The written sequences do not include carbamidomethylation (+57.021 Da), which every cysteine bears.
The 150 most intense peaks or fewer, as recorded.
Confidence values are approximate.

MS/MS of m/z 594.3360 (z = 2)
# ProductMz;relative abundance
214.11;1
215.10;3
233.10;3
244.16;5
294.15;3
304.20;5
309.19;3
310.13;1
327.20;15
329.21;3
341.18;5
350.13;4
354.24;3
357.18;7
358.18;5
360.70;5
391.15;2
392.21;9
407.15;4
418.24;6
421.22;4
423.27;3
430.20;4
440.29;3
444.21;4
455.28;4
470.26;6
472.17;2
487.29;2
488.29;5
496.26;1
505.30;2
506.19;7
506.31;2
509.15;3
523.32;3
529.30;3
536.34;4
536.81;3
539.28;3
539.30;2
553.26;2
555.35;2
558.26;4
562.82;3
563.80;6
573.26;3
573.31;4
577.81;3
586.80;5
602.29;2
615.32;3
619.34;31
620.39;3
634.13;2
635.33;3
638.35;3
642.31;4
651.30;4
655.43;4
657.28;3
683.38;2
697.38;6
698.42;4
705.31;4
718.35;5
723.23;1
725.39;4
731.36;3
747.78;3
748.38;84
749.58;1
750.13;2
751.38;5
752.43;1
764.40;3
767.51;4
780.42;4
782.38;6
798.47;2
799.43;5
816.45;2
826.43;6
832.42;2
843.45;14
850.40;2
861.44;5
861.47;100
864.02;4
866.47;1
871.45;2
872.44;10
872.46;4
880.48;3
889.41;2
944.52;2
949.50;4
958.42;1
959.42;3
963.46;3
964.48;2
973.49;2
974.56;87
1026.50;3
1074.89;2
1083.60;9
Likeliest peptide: NVLIENISSAK, probability 99%
PTMs: none
Error: +1.4 ppm
Explained intensity: 55%
Bonds covered: 6 of 10
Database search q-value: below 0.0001
Protein match: non-specific protein-tyrosine kinase (wzc, A5FN22)
Species: Flavobacterium johnsoniae
Measured neutral mass: 1186.657 Da
Fragment ions: 392.21 y4, 505.30 y5, 619.34 y6, 748.38 y7, 861.47 y8, 974.56 y9, 327.20 b3, 440.29 b4, 683.38 b6, 487.29 y5-H2O, 731.36 y7-NH3, 843.45 y8-H2O, 309.19 b3-H2O, 866.47 b8-NH3, 357.18 IEN internal, 444.21 ENIS internal, 470.26 LIEN internal

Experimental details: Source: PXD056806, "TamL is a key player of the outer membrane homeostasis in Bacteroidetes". The material is from Flavobacterium johnsoniae. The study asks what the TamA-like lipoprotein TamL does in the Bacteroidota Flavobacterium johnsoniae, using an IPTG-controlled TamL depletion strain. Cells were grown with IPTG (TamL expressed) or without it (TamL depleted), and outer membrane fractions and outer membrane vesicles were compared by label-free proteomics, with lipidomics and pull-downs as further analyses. Recorded for this sample: medium: CYE medium. The proteins were cleaved with trypsin. Acquired on timsTOF Pro.